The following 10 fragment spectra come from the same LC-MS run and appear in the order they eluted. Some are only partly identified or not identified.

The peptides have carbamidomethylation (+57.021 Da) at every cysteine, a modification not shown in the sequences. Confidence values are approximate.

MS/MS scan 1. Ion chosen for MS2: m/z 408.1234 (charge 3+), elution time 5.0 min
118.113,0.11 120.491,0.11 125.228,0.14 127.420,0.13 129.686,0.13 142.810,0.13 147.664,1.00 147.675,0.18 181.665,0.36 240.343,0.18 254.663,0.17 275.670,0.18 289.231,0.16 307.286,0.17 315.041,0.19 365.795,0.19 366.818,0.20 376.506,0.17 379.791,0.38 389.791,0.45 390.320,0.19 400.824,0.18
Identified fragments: none made
Peptide matches: no confident match

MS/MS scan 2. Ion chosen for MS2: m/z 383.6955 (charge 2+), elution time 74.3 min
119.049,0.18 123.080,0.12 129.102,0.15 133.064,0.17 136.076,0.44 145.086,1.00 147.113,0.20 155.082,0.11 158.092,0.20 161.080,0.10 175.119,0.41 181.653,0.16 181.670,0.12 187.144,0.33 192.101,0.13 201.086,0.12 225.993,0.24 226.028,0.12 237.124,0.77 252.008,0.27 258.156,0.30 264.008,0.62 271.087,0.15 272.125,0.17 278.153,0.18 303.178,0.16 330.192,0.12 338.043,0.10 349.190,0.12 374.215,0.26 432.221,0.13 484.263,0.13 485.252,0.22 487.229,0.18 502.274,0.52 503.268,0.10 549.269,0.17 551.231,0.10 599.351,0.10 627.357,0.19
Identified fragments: 175.12 -> y(1)+, 303.18 -> y(3)+, 374.22 -> y(4)+, 502.27 -> y(5)+, 158.09 -> y(1)-NH3+, 485.25 -> y(5)-NH3+, 237.12 -> a(2)+, 136.08 -> imm Y
Peptide matches:
* TYQAGAR [85%]
Protein: Haloalkane dehalogenase 1 (dhmA1, P9WMS3)
Stretches of unproven order: T1-Y2, G5-A6

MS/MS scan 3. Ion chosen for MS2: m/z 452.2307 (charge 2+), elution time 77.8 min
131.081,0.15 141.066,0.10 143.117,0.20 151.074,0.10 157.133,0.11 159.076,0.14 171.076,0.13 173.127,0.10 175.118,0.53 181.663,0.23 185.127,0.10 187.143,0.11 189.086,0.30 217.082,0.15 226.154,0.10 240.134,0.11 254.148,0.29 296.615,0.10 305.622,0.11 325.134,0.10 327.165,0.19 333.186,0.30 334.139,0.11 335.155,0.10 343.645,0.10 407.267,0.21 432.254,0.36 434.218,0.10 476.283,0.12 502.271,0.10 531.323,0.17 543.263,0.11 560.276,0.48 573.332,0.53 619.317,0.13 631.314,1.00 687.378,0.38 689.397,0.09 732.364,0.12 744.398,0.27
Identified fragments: 175.12 -> y(1)+, 476.28 -> y(4)+, 573.33 -> y(5)+, 687.38 -> y(6)+, 217.08 -> b(2)+, 189.09 -> a(2)+
Peptide matches:
* SENPSITR [75%]

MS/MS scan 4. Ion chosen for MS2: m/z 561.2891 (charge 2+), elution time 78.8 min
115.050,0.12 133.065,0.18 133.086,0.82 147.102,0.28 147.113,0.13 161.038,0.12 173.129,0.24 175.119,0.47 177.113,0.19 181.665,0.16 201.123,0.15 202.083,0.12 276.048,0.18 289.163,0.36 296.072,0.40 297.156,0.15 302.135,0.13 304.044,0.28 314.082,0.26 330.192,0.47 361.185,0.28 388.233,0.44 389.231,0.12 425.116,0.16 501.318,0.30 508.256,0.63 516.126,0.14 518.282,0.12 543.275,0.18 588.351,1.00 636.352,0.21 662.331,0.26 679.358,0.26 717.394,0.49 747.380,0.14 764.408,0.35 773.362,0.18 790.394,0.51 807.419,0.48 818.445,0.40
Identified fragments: none made
Peptide matches: no confident match

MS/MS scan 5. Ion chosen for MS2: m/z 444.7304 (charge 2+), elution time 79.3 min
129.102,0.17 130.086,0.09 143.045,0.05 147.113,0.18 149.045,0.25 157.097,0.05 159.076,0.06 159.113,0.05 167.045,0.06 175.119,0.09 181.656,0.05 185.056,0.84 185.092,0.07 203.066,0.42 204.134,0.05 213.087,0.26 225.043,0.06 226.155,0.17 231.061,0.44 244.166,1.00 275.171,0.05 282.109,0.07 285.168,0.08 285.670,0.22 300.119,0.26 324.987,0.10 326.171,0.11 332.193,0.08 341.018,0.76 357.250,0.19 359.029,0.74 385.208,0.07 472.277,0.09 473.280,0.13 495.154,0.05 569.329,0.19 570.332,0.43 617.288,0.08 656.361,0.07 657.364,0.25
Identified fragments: 147.11 -> y(1)+, 204.13 -> y(2)+, 275.17 -> y(3)+, 129.10 -> y(1)-H2O+, 130.09 -> y(1)-NH3+
Peptide matches:
* EQRAEAGK [55%]
Probably co-isolated: DDSPDLPK [z=2] - 231.06 -> b(2)+, 244.17 -> y(2)+, 357.25 -> y(3)+, 472.28 -> y(4)+, 569.33 -> y(5)+, 656.36 -> y(6)+

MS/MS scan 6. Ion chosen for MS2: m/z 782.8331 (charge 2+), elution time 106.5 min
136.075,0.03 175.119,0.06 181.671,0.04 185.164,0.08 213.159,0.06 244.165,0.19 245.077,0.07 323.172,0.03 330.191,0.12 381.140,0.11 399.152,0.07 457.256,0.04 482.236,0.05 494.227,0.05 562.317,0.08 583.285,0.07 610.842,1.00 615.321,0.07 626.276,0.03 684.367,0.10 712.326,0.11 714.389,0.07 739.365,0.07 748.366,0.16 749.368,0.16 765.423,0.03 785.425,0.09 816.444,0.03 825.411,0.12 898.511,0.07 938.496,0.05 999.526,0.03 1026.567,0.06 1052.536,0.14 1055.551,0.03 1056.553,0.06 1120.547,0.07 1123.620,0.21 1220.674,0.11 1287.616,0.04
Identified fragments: none made
Peptide matches: no peptide assigned
Some peaks fit a peptide that may have been co-isolated: EDVPPGALAVSAGPQR [z=2] - 175.12 -> y(1)+, 245.08 -> b(2)+, 615.32 -> y(6)+, 714.39 -> y(7)+, 785.43 -> y(8)+, 898.51 -> y(9)+, 1026.57 -> y(11)+, 1123.62 -> y(12)+, 1220.67 -> y(13)+

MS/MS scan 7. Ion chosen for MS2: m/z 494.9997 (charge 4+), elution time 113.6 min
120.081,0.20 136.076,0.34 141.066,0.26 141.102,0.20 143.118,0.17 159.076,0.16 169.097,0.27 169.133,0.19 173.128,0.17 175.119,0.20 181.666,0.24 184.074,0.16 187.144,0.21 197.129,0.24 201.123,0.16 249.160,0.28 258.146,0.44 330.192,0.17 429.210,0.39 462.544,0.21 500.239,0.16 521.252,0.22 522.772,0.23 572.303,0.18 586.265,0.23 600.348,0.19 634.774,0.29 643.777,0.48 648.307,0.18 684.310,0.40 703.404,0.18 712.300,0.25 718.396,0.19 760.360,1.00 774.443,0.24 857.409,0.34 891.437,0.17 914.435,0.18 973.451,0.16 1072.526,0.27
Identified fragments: none made
Peptide matches: no peptide assigned

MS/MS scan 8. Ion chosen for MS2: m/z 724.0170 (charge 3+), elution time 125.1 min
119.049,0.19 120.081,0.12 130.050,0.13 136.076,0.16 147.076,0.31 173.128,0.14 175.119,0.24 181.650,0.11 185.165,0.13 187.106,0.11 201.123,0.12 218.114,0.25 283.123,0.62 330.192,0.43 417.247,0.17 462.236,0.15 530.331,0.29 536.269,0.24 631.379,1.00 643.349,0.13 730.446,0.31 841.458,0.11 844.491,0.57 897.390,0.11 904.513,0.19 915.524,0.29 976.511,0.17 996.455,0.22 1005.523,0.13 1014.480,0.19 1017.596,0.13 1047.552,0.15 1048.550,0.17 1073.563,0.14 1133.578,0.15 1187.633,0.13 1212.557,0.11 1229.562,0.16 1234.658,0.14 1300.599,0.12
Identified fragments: 175.12 -> y(1)+, 417.25 -> y(3)+, 530.33 -> y(4)+, 631.38 -> y(5)+, 730.45 -> y(6)+, 844.49 -> y(7)+, 915.52 -> y(8)+, 1187.63 -> y(12)+, 462.24 -> b(4)+, 136.08 -> imm Y
Peptide matches:
* YGLQTMCEGGGTANVTIIER [90%]
Protein: Steroid 3-ketoacyl-CoA thiolase FadA6 (fadA6, I6XHJ3)
Stretches of unproven order: Y1-Q4, T5-E8, G9-T12, I18-E19

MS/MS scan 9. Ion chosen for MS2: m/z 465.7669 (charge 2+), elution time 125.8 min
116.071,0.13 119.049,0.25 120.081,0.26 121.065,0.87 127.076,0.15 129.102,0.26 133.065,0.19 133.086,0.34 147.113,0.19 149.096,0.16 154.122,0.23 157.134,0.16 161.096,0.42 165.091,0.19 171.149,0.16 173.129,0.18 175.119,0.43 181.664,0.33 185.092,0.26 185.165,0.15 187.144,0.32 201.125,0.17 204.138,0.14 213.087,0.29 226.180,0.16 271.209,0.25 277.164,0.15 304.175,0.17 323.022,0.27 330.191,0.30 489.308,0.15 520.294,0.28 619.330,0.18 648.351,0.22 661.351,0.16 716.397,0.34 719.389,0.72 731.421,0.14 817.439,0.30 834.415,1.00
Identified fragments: 175.12 -> y(1)+, 716.40 -> y(6)+, 817.44 -> y(7)+, 187.14 -> a(2)+
Peptide matches:
* ITELDAIR [60%]
* AGAVDLSGIK [5%]
The fragments do not clearly separate these candidates.

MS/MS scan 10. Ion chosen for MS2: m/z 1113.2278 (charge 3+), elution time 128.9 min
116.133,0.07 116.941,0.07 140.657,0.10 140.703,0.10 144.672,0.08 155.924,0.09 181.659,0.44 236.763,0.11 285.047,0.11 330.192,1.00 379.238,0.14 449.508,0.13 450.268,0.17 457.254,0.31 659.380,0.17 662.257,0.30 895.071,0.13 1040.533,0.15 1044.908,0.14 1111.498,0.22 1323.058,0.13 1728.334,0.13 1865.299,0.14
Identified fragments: none made
Peptide matches: no confident match

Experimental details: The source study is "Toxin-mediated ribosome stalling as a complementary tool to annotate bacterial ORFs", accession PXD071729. The sample comes from Mycobacterium tuberculosis H37Rv. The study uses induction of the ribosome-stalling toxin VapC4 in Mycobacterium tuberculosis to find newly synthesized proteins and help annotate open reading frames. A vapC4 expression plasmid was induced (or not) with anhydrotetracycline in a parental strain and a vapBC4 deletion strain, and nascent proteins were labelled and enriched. Enzyme used for proteolysis: trypsin. The experiment used Orbitrap Eclipse as its mass spectrometer.